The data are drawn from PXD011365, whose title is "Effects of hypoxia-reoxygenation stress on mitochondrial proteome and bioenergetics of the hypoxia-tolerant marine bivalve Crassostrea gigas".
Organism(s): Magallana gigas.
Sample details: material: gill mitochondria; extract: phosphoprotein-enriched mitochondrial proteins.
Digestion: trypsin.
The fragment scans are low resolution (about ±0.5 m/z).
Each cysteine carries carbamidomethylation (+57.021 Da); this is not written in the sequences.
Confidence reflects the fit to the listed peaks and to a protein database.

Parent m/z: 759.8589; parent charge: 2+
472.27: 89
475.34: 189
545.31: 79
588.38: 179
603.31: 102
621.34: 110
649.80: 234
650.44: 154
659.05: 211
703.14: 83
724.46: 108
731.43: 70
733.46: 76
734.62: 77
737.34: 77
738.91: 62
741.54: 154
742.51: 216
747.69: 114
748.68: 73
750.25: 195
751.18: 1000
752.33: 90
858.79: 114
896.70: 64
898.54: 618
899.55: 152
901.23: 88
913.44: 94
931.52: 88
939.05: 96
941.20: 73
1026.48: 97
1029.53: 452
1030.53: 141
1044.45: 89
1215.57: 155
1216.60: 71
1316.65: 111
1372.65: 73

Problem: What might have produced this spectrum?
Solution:
* MATWMFYLNDVK - high

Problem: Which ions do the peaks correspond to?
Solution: 472.27 = b4-H2O+, 475.34 = y4+, 588.38 = y5+, 603.31 = b5-H2O+, 621.34 = b5+, 649.80 = y10-H2O++, 659.05 = y10++, 733.46 = y6-H2O+, 750.25 = b6-H2O+, 751.18 = precursor-H2O++, 898.54 = y7+, 899.55 = y7+ M+1, 913.44 = b7-H2O+, 931.52 = b7+, 1026.48 = b8-H2O+, 1029.53 = y8+, 1030.53 = y8+ M+1, 1044.45 = b8+, 1215.57 = y9+, 1216.60 = y9+ M+1, 1316.65 = y10+, 1372.65 = b11+

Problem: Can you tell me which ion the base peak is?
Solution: The peak at m/z 751.18 comes from precursor-H2O++, that is, the whole peptide after loss of water.

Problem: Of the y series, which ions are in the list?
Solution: y4, y5, y7, y8, y9 and y10.

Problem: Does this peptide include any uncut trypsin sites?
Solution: No site was missed.

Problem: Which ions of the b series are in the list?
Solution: b5, b7, b8 and b11.